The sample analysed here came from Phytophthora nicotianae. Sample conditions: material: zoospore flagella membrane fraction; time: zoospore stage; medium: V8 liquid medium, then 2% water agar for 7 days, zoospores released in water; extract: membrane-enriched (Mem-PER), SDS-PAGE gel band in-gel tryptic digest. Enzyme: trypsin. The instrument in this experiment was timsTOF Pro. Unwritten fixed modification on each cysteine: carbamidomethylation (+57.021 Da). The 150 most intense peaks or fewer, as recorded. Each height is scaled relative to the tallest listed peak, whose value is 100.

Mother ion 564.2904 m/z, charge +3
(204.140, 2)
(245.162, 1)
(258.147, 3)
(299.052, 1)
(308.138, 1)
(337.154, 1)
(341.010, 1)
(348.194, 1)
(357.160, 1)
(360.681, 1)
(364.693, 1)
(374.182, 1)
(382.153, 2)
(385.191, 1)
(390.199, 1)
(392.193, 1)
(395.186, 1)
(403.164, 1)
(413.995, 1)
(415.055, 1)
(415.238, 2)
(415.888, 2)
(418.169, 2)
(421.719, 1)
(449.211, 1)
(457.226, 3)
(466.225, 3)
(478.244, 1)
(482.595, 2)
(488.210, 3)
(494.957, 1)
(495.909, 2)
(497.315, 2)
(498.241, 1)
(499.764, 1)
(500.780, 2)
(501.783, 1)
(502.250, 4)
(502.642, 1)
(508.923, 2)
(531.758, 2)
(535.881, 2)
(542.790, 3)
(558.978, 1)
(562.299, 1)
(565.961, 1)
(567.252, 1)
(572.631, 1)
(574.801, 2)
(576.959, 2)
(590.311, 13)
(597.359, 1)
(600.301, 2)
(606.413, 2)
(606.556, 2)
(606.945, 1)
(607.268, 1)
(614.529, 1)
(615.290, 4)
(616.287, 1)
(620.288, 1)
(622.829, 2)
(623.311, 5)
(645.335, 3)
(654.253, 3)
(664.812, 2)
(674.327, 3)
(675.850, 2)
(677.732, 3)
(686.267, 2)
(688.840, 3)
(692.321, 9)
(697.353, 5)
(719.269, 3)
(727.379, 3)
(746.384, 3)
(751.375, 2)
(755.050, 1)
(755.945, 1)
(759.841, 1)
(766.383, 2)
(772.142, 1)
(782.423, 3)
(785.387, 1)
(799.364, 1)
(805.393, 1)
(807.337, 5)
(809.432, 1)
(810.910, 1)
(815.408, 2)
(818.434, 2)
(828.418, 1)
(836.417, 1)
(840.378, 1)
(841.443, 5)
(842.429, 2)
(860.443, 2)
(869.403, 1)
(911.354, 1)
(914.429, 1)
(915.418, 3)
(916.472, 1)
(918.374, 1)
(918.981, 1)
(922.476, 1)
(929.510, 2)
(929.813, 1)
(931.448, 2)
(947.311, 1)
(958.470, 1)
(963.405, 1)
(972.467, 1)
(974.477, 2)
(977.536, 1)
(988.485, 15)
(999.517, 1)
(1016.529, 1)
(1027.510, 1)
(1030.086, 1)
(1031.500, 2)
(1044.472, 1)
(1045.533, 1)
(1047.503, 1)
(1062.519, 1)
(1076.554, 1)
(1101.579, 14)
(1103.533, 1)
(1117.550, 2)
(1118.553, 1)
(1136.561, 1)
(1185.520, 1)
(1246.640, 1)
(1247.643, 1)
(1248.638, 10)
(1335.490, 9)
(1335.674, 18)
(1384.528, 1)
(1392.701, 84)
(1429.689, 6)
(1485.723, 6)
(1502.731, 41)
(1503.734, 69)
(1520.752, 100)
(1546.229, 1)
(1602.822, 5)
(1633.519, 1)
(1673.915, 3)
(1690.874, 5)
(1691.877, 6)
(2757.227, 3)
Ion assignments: 390.199 -> y3 +DQK, 590.311 -> y5 +LS, 727.379 -> y6 +H, 988.485 -> y8 +FN, 1101.579 -> y9 +L, 1248.638 -> y10 +F, 1335.674 -> y11 +S, 1392.701 -> y12 +G, 1520.752 -> y13 +Q, 258.147 -> y2-NH3, 1502.731 -> y13-H2O, 1503.734 -> y13-NH3, 348.194 -> internal SFL
Candidates:
1. AVQGSFLFNHLSDQK (prob. 99%)
Formula: C76H115N21O23 | Monoisotopic mass: 1689.8475 Da | Precursor error: +1.1 ppm | Share of listed intensity explained: 60% | Precursor neutral mass: 1689.849 Da | Order taken from the database: A1-V2, F8-N9, L11-S12, D13-K15